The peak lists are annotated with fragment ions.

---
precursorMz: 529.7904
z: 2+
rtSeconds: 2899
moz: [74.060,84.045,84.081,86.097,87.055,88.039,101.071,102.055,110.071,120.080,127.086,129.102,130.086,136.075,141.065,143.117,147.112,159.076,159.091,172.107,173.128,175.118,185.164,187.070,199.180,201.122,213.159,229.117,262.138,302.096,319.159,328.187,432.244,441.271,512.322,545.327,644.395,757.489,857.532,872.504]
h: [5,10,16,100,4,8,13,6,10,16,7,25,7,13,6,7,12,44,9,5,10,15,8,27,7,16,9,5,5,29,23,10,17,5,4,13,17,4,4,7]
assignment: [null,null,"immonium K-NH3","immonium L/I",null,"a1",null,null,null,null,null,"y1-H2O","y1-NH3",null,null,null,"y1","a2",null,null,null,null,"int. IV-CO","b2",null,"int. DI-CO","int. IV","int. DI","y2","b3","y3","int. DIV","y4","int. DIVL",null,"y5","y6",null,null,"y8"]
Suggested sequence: DADIVLIGDK (confidence 0.99)
Calculated mass: 1057.5655 Da
Bonds covered: 8 of 9
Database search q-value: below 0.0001
Residues whose order the peaks leave open: D1-A2

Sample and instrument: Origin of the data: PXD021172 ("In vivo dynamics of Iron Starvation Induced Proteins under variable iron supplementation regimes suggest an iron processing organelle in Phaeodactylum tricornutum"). This one is from Phaeodactylum tricornutum. The proteins had been digested by trypsin. The mass spectrometer used for acquisition was Q Exactive Plus.